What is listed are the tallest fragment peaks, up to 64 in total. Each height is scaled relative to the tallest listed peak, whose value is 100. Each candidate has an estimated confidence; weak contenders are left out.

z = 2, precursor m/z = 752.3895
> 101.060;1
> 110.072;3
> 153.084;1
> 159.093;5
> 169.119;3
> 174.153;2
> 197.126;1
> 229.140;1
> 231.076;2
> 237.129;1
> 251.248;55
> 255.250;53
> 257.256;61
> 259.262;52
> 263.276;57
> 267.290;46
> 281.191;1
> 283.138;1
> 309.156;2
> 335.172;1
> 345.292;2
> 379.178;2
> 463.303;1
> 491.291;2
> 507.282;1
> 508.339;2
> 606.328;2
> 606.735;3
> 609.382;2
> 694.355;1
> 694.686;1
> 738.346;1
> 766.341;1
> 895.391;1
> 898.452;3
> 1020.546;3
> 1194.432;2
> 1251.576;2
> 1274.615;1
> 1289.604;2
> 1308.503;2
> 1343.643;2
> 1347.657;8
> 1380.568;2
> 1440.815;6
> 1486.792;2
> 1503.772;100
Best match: [+304.2071]-WDC[+57.0215]ETGK[+304.2071] (low, 55%); another sequence or form (low, 45%)
Peak annotations: 159.09 = immonium W, 463.30 = a1, 491.29 = b1, 508.34 = y2, 606.33 = b2, 609.38 = y3, 738.35 = a3, 766.34 = b3, 895.39 = b4, 898.45 = y5, 1503.77 = precursor

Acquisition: The sample was taken from Cricetulus griseus. Proteins were subjected to digestion with trypsin. Instrument | timsTOF Pro.